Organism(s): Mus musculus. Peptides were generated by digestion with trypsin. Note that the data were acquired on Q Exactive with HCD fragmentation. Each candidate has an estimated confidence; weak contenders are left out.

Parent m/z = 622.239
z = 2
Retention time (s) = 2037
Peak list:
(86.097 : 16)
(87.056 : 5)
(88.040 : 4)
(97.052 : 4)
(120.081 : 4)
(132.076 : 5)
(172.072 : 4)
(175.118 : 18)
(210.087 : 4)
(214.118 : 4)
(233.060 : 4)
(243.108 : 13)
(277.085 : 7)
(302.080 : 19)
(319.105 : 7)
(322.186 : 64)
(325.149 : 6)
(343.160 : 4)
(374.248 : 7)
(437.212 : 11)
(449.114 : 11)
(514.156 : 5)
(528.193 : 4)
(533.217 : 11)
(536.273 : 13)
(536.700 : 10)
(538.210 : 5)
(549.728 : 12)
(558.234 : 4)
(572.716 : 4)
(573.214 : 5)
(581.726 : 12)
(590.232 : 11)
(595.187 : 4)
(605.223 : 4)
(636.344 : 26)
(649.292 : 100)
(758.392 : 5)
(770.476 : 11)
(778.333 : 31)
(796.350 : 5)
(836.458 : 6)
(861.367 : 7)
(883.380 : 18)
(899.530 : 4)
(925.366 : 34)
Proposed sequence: NGM(+15.99)M(+15.99)EPDDFR (0.99)
Theoretical neutral mass: 1242.4645 Da
Bond coverage: 7 of 9
Measured neutral mass: 1242.463 Da
Order taken from the database: N1-G2, P6-D7
Peak assignments:
175.118 y1
322.186 y2
437.212 y3
649.292 y5
325.149 y5++
778.333 y6
925.366 y7
536.700 y8++
172.072 b2
319.105 b3
595.187 b5
861.367 y7-CH4SO
528.193 y8-NH3++
302.080 b3-NH3
449.114 b4-NH3
87.056 a1
277.085 int. M(+15.99)E
88.040 imm(D)
120.081 imm(F)